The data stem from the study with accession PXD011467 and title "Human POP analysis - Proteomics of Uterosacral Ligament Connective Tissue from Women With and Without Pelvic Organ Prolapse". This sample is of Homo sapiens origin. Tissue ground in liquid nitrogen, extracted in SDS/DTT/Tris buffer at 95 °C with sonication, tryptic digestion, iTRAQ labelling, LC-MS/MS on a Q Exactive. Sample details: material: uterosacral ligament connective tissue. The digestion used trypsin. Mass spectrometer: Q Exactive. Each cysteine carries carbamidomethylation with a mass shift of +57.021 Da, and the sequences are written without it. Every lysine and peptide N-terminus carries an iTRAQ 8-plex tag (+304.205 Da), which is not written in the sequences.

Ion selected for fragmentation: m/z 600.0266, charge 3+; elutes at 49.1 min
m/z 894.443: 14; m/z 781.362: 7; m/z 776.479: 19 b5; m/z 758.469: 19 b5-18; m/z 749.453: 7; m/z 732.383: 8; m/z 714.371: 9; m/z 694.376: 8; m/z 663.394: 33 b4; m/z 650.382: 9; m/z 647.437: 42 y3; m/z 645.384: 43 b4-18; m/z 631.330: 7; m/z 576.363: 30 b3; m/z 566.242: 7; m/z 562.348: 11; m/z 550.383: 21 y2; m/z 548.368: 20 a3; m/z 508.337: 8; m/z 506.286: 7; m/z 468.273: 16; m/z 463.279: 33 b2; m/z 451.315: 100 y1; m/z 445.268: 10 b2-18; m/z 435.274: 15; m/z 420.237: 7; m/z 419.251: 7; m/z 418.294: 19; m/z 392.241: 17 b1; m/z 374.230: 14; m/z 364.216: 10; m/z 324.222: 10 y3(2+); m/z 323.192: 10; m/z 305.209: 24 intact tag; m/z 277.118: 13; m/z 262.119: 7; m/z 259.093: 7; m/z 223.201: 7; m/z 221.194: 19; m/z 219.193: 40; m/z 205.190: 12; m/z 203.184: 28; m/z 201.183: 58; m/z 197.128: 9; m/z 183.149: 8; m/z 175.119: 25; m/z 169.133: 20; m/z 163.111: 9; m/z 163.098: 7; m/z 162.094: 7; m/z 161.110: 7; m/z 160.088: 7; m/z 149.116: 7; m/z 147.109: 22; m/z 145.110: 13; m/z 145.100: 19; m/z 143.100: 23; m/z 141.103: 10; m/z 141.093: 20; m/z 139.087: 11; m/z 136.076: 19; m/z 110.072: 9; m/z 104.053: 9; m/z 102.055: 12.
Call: SAISLFNNPVK [near certain, 99%]
Chemical formula: C68[13C]14H136N20[15N]2O22
Monoisotopic mass: 1797.0610 Da
Precursor mass error: -1.7 ppm
Explained intensity: 39%
Backbone bonds with an ion: 8 of 10
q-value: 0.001
Protein match: Asporin (ASPN, Q9BXN1)
Residues: 345-355
Taxon: Homo sapiens
Termini: one end was not made by the enzyme
Order not shown by the fragments: F6-N8